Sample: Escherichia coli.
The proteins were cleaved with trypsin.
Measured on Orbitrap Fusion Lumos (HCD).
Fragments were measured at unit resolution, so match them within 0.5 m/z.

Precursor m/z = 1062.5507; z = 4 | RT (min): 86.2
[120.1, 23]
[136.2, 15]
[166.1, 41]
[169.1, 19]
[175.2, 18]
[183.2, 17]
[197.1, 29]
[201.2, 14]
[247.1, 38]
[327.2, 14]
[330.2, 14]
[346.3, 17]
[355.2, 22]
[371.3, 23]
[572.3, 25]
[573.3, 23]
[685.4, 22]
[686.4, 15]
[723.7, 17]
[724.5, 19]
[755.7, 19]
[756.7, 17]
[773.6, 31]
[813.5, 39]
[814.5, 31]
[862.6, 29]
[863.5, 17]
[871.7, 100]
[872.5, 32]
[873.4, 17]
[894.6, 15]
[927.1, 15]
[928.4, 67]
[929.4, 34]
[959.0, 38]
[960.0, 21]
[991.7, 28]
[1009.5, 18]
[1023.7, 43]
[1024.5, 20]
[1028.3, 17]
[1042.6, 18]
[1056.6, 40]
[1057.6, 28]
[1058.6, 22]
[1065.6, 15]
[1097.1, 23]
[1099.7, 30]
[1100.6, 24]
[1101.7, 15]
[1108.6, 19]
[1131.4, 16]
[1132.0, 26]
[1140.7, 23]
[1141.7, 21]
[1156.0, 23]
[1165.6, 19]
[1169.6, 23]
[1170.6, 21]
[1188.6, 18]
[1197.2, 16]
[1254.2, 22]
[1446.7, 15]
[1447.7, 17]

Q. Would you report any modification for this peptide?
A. Yes, it bears oxidation on M2.

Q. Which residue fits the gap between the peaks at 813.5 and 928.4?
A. The step is 114.9; aspartate (D) has residue mass 115.0 and matches it.

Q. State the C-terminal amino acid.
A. Residue: arginine (R).

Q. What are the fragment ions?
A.
* 175.2 = y1 +R
* 371.3 = y3 +PV
* 572.3 = y5 +SN
* 685.4 = y6 +L
* 813.5 = y7 +K
* 928.4 = y8 +D
* 1056.6 = y9 +K
* 1169.6 = y10 +L
* 1446.7 = y12 +NY
* 773.6 = y13++ +V
* 871.7 = y15++ +PV
* 1028.3 = y18++ +SLL
* 247.1 = b2 +VM(+15.99)
* 346.3 = b3 +V
* 894.6 = b16++
* 959.0 = b17++ +E
* 1023.7 = b18++ +E
* 1097.1 = b19++ +F
* 1140.7 = b20++ +S
* 1197.2 = b21++ +L
* 120.1 = imm(F)
* 136.2 = imm(Y)
* 929.4 = y8 iso1
* 1057.6 = y9 iso1
* 1170.6 = y10 iso1
* 1447.7 = y12 iso1

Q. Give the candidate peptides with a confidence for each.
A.
- VM(+15.99)VTSHLGRPTEGEYNEEFSLLPVVNYLKDKLSNPVR: very high

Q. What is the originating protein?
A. Phosphoglycerate kinase (pgk, Q8XD03), residues 54 to 90.

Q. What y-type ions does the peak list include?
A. y1, y3, y5, y6, y7, y8, y9, y10, y12, y13, y15 and y18.